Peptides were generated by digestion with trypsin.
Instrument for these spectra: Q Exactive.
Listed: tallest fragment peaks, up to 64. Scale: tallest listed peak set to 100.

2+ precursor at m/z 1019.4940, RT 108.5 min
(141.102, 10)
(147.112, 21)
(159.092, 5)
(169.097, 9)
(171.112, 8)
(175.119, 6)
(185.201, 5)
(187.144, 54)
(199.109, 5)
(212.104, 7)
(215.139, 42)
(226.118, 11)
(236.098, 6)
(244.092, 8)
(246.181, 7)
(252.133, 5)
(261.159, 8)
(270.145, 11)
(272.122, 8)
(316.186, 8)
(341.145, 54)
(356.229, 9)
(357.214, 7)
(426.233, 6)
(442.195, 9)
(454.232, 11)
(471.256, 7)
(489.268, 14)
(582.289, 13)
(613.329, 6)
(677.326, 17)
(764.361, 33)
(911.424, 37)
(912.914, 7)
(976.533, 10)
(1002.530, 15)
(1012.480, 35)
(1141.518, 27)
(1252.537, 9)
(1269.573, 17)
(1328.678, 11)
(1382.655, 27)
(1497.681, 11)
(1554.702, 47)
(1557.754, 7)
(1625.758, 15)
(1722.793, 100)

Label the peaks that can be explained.
| m/z | ion |
|---|---|
| 1722.793 | y16+ |
| 187.144 | a2+ |
| 341.145 | int. PAGD |
| 1554.702 | y14+ |
| 215.139 | b2+ |
| 911.424 | y8+ |
| 1012.480 | y9+ |
| 764.361 | y7+ |
| 1141.518 | y10+ |
| 1382.655 | y12+ |
| 147.112 | y1+ |
| 677.326 | y6+ |
| 1269.573 | y11+ |
| 1625.758 | y15+ |
| 489.268 | y4+ |
| 582.289 | int. PAGDLQ |
| 1497.681 | y13+ |
| 226.118 | int. PAG |
| 270.145 | int. TPA |
| 141.102 | int. PA-CO |
| 169.097 | int. PA |
| 356.229 | y3-H2O+ |
| 1252.537 | y11-NH3+ |
| 244.092 | int. DQ |
| 171.112 | int. TP-CO |
| 316.186 | b3+ |
| 357.214 | y3-NH3+ |
| 246.181 | y2+ |
| 471.256 | y4-H2O+ |
| 199.109 | int. TP |
| 252.133 | int. TPA-H2O |

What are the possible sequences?
TLTPAGDLQETFSGMDQVK (confidence 99%)

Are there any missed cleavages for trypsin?
None present.

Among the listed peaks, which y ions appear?
y1, y2, y4, y6, y7, y8, y9, y10, y11, y12, y13, y14, y15 and y16.